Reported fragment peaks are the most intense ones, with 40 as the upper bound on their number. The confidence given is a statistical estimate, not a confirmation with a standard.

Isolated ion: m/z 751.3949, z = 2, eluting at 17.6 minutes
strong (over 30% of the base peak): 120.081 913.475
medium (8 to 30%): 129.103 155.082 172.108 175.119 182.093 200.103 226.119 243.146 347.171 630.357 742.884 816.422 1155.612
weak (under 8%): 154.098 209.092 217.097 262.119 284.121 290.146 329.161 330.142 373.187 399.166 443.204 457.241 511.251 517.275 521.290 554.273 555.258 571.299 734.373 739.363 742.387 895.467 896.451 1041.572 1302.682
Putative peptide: QAFNKPGELNIDR
Confidence in the match: secure, 99%
Calculated monoisotopic mass: 1500.7685 Da
Mass error: +4.5 ppm
Share of listed intensity explained: 77%
Bonds covered: 9 of 12
Precursor neutral mass: 1500.775 Da
Stretches of unproven order: Q1-A2, G7-E8, N10-I11
Ion assignments:
- y8, 913.475
- F immonium, 120.081
- y1, 175.119
- b2, 200.103
- b2-H2O, 182.093
- a2, 172.108
- b3, 347.171
- p-NH3 2+, 742.884
- int NK, 243.146
- y7, 816.422
- y5, 630.357
- int PG, 155.082
- y10, 1155.612
- y9, 1041.572
- int FN, 262.119
- y11, 1302.682
- p-H2O 2+, 742.387
- y8-NH3, 896.451
- b3-H2O, 329.161
- b4-H2O, 443.204
- b3-NH3, 330.142
- b5-H2O, 571.299
- y9 2+, 521.290
- int PGELN, 511.251
- y4, 517.275
- y8-H2O, 895.467
- y2, 290.146
- y8 2+, 457.241

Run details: The proteins underwent trypsin digestion. Fragmentation | HCD.